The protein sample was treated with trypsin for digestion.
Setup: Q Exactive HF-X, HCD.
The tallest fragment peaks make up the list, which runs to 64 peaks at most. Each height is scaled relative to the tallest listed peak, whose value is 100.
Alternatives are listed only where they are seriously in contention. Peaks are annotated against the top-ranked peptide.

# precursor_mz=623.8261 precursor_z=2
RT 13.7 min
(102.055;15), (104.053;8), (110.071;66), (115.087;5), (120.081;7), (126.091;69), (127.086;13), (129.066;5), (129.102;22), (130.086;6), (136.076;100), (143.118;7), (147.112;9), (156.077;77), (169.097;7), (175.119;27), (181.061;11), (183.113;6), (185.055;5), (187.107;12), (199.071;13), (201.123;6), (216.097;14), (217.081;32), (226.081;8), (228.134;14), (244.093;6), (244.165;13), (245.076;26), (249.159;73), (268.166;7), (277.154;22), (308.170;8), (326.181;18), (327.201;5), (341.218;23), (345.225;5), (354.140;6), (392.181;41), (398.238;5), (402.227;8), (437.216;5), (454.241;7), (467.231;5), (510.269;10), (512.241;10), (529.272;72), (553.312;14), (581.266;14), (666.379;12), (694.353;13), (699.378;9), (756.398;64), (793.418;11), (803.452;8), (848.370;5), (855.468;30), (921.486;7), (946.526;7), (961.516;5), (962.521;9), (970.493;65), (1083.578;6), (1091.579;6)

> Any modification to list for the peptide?
Yes, the peptide carries acetylation on K6.

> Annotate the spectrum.
175.119: y1
529.272: y5
699.378: y6
756.398: y7
855.468: y8
970.493: y9
1083.578: y10
277.154: b2
392.181: b3
512.241: y5-NH3
249.159: a2
129.066: int GA
228.134: int GK[Acetyl]
268.166: int K[Acetyl]P
327.201: int VGK[Acetyl]
102.055: immonium E
126.091: immonium K(ac)-NH3
136.076: immonium Y
143.118: immonium K(ac)

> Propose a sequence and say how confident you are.
1. YLDVGK[Acetyl]PGAER, probability 99%

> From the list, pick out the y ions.
y1, y5, y6, y7, y8, y9 and y10.

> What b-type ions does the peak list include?
b2 and b3.

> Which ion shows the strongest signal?
m/z 136.076 represents immonium Y, namely the immonium ion of tyrosine.